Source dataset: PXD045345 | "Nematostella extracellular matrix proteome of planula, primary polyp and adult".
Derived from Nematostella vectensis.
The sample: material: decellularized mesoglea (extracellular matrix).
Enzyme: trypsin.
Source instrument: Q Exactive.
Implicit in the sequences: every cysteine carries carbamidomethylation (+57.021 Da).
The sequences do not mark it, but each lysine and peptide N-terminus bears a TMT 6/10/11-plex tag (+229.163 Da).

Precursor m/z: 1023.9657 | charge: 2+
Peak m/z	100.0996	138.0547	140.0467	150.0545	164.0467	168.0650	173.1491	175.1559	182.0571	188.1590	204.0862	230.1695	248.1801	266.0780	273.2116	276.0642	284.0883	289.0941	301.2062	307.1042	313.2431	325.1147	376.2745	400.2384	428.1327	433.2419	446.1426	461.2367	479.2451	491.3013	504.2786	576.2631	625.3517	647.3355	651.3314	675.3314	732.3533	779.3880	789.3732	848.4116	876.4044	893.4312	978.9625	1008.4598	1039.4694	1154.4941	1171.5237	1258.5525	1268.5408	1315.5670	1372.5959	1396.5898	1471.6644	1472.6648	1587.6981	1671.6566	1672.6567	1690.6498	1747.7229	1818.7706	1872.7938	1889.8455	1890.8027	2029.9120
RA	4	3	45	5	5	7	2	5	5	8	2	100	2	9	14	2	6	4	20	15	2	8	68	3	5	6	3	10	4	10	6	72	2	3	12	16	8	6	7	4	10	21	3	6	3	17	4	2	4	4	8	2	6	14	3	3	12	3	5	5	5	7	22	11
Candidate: ACDVGGSYDNQCDK
Conf.: near certain
Matched intensity: 65%; Protein match: Laminin subunit beta-1 (NEMVEDRAFT_v1g187372, A7S9X8); Protein's organism: Nematostella vectensis; Precursor neutral mass: 2045.917 Da; Order not fixed by the main ion series: none
Assignments:
230.1695: cleaved tag
273.2116: a1
276.0642: int CD
289.0941: int QC
301.2062: b1
376.2745: y1
433.2419: a2
461.2367: b2
491.3013: y2
576.2631: b3
647.3355: a4
651.3314: y3
675.3314: b4
732.3533: b5
779.3880: y4
789.3732: b6
848.4116: a7
876.4044: b7
893.4312: y5
1008.4598: y6
1039.4694: b8
1154.4941: b9
1171.5237: y7
1258.5525: y8
1268.5408: b10
1315.5670: y9
1372.5959: y10
1396.5898: b11
1471.6644: y11
1671.6566: b13